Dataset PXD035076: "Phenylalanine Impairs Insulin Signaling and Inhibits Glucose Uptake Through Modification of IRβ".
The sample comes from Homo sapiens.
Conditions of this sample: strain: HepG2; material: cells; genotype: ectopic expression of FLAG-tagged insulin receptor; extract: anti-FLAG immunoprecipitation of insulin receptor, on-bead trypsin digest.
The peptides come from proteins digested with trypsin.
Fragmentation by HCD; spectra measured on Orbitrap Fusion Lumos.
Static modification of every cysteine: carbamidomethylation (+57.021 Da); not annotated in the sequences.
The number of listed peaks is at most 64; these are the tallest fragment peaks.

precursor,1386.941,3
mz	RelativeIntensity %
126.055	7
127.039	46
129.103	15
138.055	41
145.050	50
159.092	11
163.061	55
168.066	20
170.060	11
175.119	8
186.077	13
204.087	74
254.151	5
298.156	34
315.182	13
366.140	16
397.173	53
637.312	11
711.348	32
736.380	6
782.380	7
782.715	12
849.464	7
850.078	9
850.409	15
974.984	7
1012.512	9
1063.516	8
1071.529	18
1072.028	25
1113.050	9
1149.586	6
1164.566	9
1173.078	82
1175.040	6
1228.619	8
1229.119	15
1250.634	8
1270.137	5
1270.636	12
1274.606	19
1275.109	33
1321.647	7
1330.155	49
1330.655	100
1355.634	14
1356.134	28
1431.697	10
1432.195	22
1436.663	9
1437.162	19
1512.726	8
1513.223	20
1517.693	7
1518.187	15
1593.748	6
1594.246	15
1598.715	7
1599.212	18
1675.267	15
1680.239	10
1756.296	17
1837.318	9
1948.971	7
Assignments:
* 138.055 = oxonium HexNAc fragment
* 159.092 = imm W
* 168.066 = oxonium HexNAc-2H2O
* 175.119 = y1
* 186.077 = oxonium HexNAc-H2O
* 204.087 = oxonium HexNAc
* 298.156 = b2-NH3
* 315.182 = b2
* 366.140 = oxonium HexHexNAc
* 397.173 = int(PPSD)
* 637.312 = y4
* 711.348 = b6
* 736.380 = y5
* 849.464 = y6
* 974.984 = b17-H2O²⁺
* 1071.529 = y18²⁺
* 1072.028 = y18²⁺+i
* 1149.586 = y8
* 1228.619 = Y0²⁺
* 1229.119 = Y0²⁺+i
* 1250.634 = y9
* 1330.155 = Y1²⁺
* 1330.655 = Y1²⁺+i
* 1431.697 = Y2²⁺
* 1432.195 = Y2²⁺+i
* 1512.726 = Y3²⁺
* 1513.223 = Y3²⁺+i
* 1593.748 = Y4²⁺
* 1594.246 = Y4²⁺+i
* 1948.971 = b17-H2O
Rank 1: WKPPSDPNGN(HexNAc2Hex8)ITHYLVFWER (confidence 90%)
Mods: an N-glycan of composition HexNAc2Hex8 on N10
Molecular formula: C180H268N32O80
Calculated mass: 4157.7887 Da
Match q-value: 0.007
Protein match: Insulin receptor (INSR, P06213)